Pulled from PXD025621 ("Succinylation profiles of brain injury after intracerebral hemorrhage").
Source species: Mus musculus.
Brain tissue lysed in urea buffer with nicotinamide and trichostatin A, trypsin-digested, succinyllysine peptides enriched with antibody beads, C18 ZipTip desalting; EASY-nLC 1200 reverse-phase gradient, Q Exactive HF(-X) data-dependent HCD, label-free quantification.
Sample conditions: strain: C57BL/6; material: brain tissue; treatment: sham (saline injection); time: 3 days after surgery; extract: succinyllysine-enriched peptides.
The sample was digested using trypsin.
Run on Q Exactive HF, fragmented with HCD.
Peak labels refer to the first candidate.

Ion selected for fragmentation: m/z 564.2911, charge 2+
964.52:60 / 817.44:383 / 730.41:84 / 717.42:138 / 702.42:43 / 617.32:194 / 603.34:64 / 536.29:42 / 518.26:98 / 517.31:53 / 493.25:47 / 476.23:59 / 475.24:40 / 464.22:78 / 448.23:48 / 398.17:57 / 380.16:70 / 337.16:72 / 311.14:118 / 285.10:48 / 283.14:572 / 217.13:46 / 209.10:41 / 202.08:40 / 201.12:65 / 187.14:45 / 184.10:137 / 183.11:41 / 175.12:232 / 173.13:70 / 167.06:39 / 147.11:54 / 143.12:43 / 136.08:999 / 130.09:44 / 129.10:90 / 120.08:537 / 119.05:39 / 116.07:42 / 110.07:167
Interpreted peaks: 120.08 -> F immonium, 136.08 -> Y immonium, 173.13 -> int SI-28, 175.12 -> y1, 183.11 -> int SI-18, 201.12 -> int SI, 283.14 -> a2, 311.14 -> b2, 380.16 -> b3-18, 398.17 -> b3, 493.25 -> b4-18, 518.26 -> y3, 617.32 -> y4, 730.41 -> y5, 817.44 -> y6, 964.52 -> y7
Matches:
1. YFSIVK(succ)DR, probability 0.90
Molecular formula: C52H78N12O16
Theoretical neutral mass: 1126.5659 Da
Error: +1.6 ppm
Explained intensity: 71%
Bonds covered: 6 of 7
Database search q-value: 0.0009
Organism: Mus musculus
Neutral mass: 1126.568 Da
Order not shown by the fragments: K6-D7